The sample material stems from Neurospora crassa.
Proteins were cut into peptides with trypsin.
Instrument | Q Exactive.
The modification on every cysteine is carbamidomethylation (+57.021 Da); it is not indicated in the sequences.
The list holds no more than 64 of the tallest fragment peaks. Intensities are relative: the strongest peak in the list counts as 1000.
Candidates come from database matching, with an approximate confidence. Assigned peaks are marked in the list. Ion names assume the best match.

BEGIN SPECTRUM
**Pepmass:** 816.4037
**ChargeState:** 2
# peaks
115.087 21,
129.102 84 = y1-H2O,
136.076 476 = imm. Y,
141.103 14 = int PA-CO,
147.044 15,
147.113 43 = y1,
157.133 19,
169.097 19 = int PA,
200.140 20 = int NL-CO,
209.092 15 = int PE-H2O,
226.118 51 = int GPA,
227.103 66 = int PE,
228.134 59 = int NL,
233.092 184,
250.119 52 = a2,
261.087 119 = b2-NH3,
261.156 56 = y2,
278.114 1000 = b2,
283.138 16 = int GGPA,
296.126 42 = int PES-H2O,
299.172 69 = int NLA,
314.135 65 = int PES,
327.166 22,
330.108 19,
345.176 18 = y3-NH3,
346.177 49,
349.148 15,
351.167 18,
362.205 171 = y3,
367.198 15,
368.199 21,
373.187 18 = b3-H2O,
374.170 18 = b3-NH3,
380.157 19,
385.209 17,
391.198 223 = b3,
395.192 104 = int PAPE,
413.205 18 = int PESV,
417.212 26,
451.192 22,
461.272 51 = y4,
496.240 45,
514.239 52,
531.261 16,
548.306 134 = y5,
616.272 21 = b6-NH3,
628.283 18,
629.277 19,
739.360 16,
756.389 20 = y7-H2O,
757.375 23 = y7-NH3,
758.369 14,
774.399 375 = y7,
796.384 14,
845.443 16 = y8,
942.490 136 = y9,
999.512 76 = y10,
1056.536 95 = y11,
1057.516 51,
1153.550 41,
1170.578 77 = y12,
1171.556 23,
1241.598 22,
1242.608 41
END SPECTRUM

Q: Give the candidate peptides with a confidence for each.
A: YNLANGGPAPESVTNK
Conf.: 0.99

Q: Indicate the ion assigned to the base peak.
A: Ion: b2. m/z: 278.114. Corresponds to the first 2 residues (YN), charge 1+.